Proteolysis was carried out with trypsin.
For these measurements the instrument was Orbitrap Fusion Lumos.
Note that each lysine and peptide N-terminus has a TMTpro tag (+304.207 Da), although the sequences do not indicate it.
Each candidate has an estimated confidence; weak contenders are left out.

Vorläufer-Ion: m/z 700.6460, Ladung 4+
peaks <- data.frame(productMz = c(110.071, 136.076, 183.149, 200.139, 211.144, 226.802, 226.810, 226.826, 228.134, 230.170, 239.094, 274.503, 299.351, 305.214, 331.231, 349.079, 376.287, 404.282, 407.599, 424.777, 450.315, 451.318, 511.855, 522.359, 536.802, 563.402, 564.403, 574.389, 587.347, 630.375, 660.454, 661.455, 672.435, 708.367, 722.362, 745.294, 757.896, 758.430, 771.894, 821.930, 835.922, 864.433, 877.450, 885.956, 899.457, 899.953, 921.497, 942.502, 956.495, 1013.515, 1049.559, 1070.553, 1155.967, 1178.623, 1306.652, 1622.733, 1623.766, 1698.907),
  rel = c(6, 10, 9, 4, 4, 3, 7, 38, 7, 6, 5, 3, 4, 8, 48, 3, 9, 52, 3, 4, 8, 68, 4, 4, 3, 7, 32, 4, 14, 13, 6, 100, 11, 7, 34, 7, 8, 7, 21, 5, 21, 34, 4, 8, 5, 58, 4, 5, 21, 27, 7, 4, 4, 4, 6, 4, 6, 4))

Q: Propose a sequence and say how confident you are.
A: VPEQYQQEHVQGAINIPLK
Estimated confidence: almost certain, 99%
Lower-ranked matches: none in contention

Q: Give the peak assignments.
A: 110.07 -> imm H | 136.08 -> imm Y | 183.15 -> int(IP-CO) | 200.14 -> int(VQ-CO) | 211.14 -> int(IP) | 228.13 -> int(VQ) | 305.21 -> cleaved tag | 331.23 -> y3++ | 376.29 -> a1+ | 404.28 -> b1+ | 451.32 -> y1+ | 564.40 -> y2+ | 630.38 -> b3+ | 661.46 -> y3+ | 722.36 -> b9++ | 758.43 -> b4+ | 771.89 -> b10++ | 835.92 -> b11++ | 864.43 -> b12++ | 899.95 -> b13++ | 921.50 -> b5+ | 956.50 -> b14++ | 1013.52 -> b15++ | 1049.56 -> b6+ | 1306.65 -> b8+

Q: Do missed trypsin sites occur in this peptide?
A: No, none.

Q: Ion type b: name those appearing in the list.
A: b1, b3, b4, b5, b6, b8, b9, b10, b11, b12, b13, b14 and b15.

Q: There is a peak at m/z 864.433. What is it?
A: The m/z 864.433 peak is b12++, meaning the first 12 residues (VPEQYQQEHVQG), charge 2+.

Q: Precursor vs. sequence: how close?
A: Calculated m/z: 700.6467; error: -1.0 ppm.